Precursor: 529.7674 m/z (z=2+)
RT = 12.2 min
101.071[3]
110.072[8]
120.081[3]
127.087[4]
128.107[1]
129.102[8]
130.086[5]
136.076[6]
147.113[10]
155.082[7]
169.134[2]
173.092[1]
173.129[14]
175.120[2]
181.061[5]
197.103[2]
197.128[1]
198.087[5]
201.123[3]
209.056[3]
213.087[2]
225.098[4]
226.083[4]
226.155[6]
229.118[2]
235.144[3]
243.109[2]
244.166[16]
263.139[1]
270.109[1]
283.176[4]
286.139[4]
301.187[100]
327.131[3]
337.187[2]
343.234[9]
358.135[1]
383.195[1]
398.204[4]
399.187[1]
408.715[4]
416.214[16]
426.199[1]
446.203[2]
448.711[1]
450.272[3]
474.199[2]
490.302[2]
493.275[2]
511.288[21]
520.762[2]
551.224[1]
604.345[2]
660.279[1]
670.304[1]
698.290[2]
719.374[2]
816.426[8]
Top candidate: QNPDNFPVK
Match probability: 90%
Other contenders: QNPDNFVPK - 5%
Two adjacent residues could be the other way round.
Formula: C47H71N13O15
Monoisotopic mass: 1057.5193 Da
Matched intensity: 21%
Cleavages seen: 6 of 8
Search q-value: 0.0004
Neutral mass: 1057.520 Da
Labelled peaks for the leading candidate: 101.07 (a1) | 120.08 (immonium F) | 129.10 (y1-H2O) | 130.09 (y1-NH3) | 147.11 (y1) | 225.10 (b2-H2O) | 226.08 (b2-NH3) | 243.11 (b2) | 343.23 (y3) | 408.72 (y7 2+) | 490.30 (y4) | 520.76 (precursor-H2O 2+) | 551.22 (b5-H2O) | 604.35 (y5) | 698.29 (b6-H2O) | 719.37 (y6) | 816.43 (y7)

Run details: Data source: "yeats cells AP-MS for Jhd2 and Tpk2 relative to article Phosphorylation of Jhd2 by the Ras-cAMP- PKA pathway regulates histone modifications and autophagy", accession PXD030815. Taxonomy: Saccharomyces cerevisiae. Yeast grown in YPD to OD600 1.0; bead-beater lysis; anti-FLAG or IgG bead pull-down of tagged bait; on-bead reduction, alkylation, trypsin digestion; C18 desalting; nanoLC (PepMap C18, 70 min gradient) on Q Exactive HF, DDA; Proteome Discoverer search with phosphosites. Sample conditions: material: affinity-purified protein complexes from cell lysate; medium: YPD rich medium; time: grown to OD600 1.0; extract: anti-FLAG or IgG bead affinity purification, on-bead trypsin digest. Digestion was done with trypsin. Instrument = Q Exactive HF; fragmentation = HCD.